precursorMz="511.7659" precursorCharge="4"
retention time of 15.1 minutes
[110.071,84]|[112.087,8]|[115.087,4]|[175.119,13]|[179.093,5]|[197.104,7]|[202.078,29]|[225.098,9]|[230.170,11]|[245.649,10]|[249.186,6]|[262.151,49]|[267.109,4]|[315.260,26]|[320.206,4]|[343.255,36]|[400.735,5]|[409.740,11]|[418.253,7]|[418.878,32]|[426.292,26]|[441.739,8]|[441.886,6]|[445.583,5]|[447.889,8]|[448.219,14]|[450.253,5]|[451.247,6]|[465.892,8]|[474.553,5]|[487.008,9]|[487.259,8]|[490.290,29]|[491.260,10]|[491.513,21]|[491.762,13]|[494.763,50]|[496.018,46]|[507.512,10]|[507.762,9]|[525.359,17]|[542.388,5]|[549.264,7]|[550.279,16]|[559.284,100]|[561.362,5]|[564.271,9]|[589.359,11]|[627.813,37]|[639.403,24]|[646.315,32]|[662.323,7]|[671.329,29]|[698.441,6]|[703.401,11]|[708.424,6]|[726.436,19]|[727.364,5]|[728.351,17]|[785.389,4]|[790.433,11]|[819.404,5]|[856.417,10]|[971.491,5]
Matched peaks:
| m/z | ion |
|---|---|
| 175.119 | y1 |
| 262.151 | y2 |
| 448.219 | y4 |
| 549.264 | y5 |
| 646.315 | y6 |
| 451.247 | y8²⁺ |
| 494.763 | y9²⁺ |
| 559.284 | y10²⁺ |
| 627.813 | y11²⁺ |
| 418.878 | y11³⁺ |
| 671.329 | y12²⁺ |
| 447.889 | y12³⁺ |
| 728.351 | y13²⁺ |
| 343.255 | b1 |
| 490.290 | b2 |
| 589.359 | b3 |
| 703.401 | b4 |
| 790.433 | b5 |
| 785.389 | y7-NH3 |
| 971.491 | y9-NH3 |
| 550.279 | y10-H2O²⁺ |
| 662.323 | y12-H2O²⁺ |
| 426.292 | b2-CH4SO |
| 525.359 | b3-CH4SO |
| 639.403 | b4-CH4SO |
| 726.436 | b5-CH4SO |
| 315.260 | a1 |
| 561.362 | a3 |
| 507.512 | precursor-NH3⁴⁺ |
| 197.104 | internal SH-CO |
| 225.098 | internal SH |
| 267.109 | internal HE |
| 110.071 | immonium H |
| 112.087 | immonium R-NH3 |
| 230.170 | cleaved tag |
| 507.762 | precursor-NH3⁴⁺+i |
Top candidate: [+229.1629]-IM[+15.9949]VNSHESVRPTGESR 0.99
Formula: C81[13C]4H143N26[15N]O29S
Theoretical neutral mass: 2043.0370 Da
Mass error: -1.2 ppm
Explained intensity: 74%
Cleavages seen: 13 of 15
Measured neutral mass: 2043.034 Da
Order taken from the database: V9-R10, G13-E14

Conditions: Species: Chryseobacterium sp. P567. The sample: strain: WX1; material: cells; time: 24 h; medium: doxycycline degradation medium. The peptides come from proteins digested with trypsin. Measured on Orbitrap Exploris 480 (HCD).